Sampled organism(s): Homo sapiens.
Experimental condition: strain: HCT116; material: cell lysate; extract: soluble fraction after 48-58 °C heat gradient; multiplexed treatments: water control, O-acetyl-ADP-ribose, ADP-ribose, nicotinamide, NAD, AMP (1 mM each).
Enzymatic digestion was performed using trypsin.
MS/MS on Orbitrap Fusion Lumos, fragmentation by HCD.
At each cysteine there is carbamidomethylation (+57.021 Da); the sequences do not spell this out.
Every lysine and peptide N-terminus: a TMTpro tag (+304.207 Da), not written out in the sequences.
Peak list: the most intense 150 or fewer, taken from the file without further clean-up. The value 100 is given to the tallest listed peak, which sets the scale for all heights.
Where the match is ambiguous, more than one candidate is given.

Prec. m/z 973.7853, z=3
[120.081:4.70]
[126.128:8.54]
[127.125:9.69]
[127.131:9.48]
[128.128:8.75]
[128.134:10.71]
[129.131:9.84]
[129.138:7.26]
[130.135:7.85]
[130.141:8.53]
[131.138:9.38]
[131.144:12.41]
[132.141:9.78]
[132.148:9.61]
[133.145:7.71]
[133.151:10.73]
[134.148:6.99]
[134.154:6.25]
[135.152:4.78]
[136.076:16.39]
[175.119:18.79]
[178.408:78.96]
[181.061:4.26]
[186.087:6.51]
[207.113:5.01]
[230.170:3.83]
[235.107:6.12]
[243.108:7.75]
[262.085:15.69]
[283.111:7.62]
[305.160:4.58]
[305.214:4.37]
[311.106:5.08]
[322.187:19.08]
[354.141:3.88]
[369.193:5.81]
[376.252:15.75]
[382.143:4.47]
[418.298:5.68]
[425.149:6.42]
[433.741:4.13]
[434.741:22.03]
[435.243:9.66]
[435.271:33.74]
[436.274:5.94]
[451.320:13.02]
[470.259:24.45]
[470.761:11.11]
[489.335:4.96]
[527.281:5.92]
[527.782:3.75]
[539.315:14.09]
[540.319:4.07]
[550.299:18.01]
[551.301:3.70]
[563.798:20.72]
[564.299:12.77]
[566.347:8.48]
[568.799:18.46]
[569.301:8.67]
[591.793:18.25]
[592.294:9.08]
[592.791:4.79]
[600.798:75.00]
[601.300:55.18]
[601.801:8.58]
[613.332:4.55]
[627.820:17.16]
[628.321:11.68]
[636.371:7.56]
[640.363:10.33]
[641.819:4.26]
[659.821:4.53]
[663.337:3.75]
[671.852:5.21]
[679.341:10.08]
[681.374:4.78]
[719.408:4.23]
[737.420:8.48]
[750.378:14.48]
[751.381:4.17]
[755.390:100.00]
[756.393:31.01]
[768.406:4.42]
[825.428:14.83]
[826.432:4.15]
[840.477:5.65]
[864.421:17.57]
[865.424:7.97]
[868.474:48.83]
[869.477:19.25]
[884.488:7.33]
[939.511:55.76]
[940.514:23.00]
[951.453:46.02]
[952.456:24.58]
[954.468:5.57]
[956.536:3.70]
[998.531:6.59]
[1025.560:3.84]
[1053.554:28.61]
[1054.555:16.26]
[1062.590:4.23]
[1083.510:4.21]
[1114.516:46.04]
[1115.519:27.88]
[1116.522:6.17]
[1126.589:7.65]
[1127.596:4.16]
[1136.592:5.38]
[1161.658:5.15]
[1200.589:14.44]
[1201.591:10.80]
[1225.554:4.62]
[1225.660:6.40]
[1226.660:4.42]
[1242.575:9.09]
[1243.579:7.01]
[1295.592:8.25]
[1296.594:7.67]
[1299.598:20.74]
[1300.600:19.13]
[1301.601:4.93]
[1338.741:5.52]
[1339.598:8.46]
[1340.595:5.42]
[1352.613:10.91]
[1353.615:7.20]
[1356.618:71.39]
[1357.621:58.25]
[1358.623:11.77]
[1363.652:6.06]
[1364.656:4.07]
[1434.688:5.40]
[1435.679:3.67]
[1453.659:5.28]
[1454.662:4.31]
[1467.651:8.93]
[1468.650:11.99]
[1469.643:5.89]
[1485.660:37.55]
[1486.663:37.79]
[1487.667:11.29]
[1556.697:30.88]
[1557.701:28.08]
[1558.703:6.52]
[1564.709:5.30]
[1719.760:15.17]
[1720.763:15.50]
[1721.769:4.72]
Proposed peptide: AYTDLANM(ox)YAEGGQYSNAEDIFR (prob. 99%)
Modified residues: oxidation on M8
Calculated monoisotopic mass: 2918.3353 Da
Error: -0.4 ppm
Intensity explained: 68%
Cleavages seen: 22 of 22
Organism: Homo sapiens
Measured neutral mass: 2918.334 Da
Stretches of unproven order: none
Peaks accounted for:
- 120.081: immonium F
- 126.128: reporter
- 127.125: reporter
- 127.131: reporter
- 128.128: reporter
- 128.134: reporter
- 129.131: reporter
- 129.138: reporter
- 130.135: reporter
- 130.141: reporter
- 131.138: reporter
- 131.144: reporter
- 132.141: reporter
- 132.148: reporter
- 133.145: reporter
- 133.151: reporter
- 134.148: reporter
- 134.154: reporter
- 135.152: reporter
- 136.076: immonium Y
- 175.119: y1
- 186.087: internal AN
- 207.113: internal YA-CO
- 235.107: internal YA
- 243.108: internal GGQ
- 262.085: internal NM(ox)
- 283.111: internal M(ox)Y-CO
- 305.160: y2-NH3
- 305.214: tag ion
- 311.106: internal M(ox)Y
- 322.187: y2
- 376.252: b1
- 382.143: internal M(ox)YA
- 425.149: internal NM(ox)Y
- 435.271: y3
- 436.274: y3 isotope
- 539.315: b2
- 540.319: b2 isotope
- 550.299: y4
- 551.301: y4 isotope
- 640.363: b3
- 679.341: y5
- 750.378: y6
- 751.381: y6 isotope
- 755.390: b4
- 756.393: b4 isotope
- 840.477: a5
- 864.421: y7
- 865.424: y7 isotope
- 868.474: b5
- 869.477: b5 isotope
- 939.511: b6
- 940.514: b6 isotope
- 951.453: y8
- 952.456: p-CH4SO+++
- 1025.560: a7
- 1053.554: b7
- 1054.555: b7 isotope
- 1114.516: y9
- 1115.519: y9 isotope
- 1116.522: y9 2nd isotope
- 1136.592: b8-CH4SO
- 1200.589: b8
- 1201.591: b8 isotope
- 1225.554: y10-NH3
- 1242.575: y10
- 1243.579: y10 isotope
- 1299.598: y11
- 1300.600: y11 isotope
- 1301.601: y11 2nd isotope
- 1339.598: y12-NH3
- 1340.595: y12-NH3 isotope
- 1356.618: y12
- 1357.621: y12 isotope
- 1358.623: y12 2nd isotope
- 1363.652: b9
- 1364.656: b9 isotope
- 1434.688: b10
- 1435.679: b10 isotope
- 1467.651: y13-H2O
- 1468.650: y13-H2O isotope
- 1469.643: y13-H2O 2nd isotope
- 1485.660: y13
- 1486.663: y13 isotope
- 1487.667: y13 2nd isotope
- 1556.697: y14
- 1557.701: y14 isotope
- 1558.703: y14 2nd isotope
- 1719.760: y15
- 1720.763: y15 isotope
- 1721.769: y15 2nd isotope